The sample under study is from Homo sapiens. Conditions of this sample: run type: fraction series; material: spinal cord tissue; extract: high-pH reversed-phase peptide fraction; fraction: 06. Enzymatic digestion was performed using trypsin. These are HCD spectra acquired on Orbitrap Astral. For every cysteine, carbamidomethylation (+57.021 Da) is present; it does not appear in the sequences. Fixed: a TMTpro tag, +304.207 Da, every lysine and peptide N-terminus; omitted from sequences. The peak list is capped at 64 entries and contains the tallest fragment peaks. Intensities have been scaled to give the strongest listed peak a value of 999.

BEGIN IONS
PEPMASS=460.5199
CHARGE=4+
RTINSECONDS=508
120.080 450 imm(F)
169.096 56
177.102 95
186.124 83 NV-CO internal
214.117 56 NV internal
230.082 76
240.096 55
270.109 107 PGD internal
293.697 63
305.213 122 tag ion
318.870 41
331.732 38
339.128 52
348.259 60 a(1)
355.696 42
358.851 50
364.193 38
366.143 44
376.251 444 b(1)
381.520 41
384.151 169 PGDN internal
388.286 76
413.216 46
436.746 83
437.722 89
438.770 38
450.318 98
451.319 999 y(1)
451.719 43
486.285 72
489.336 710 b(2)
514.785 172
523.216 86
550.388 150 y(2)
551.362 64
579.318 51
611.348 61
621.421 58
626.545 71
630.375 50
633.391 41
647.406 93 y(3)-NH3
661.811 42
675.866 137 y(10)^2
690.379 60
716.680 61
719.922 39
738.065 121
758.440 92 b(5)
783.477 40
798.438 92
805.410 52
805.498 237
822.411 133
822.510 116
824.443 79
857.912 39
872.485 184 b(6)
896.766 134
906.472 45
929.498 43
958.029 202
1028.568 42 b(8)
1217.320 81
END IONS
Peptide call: ALPGDNVGFNVK
Match probability: 99%
Runners-up: none
Modified residues: only the fixed ones | Elemental formula: C71[13C]14H137N17[15N]4O23 | Precursor mass error: -2.3 ppm | Backbone bonds with an ion: 7 of 11 | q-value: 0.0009 | Peptide ends: one end was not made by the enzyme | Residues whose order the peaks leave open: P3-D5, V7-G8, F9-N10